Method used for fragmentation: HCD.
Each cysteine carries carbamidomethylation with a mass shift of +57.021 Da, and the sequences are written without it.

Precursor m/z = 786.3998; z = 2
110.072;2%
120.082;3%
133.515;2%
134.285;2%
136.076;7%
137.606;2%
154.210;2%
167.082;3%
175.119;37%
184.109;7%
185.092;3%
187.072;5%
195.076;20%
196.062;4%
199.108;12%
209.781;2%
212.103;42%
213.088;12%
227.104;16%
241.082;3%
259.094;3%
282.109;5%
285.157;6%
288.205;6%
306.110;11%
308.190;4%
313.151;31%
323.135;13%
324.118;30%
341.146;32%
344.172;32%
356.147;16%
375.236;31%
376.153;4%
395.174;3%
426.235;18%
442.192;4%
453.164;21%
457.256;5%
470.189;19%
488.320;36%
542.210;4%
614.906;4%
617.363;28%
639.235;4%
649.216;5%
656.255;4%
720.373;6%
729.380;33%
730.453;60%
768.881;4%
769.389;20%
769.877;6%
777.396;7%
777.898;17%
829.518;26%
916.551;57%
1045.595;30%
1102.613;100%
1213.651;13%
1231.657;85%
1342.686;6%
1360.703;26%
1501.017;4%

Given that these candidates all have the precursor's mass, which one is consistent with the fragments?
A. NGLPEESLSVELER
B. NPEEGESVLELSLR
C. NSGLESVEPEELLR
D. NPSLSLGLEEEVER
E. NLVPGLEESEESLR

(B)
Looking at matched b and y ions, we get 3 for A, 17 for B, 3 for C, 4 for D and 4 for E.

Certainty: almost certain
What each peak is: y1 at 175.119; y2 at 288.205; y3 at 375.236; y4 at 488.320; y5 at 617.363; y6 at 730.453; y7 at 829.518; y8 at 916.551; y9 at 1045.595; y10 at 1102.613; y11 at 1231.657; y12 at 1360.703; y13^2 at 729.380; b2 at 212.103; b3 at 341.146; b4 at 470.189; b6 at 656.255; y11-H2O at 1213.651; y12-H2O at 1342.686; y13-H2O^2 at 720.373; b2-NH3 at 195.076; b3-H2O at 323.135; b3-NH3 at 324.118; b4-NH3 at 453.164; a2 at 184.109; a3 at 313.151; a4 at 442.192; p-H2O^2 at 777.396; int EG at 187.072; int PE-CO at 199.108; int PE at 227.104; int EE-H2O at 241.082; int EE at 259.094; int PEE at 356.147; int PEEGE at 542.210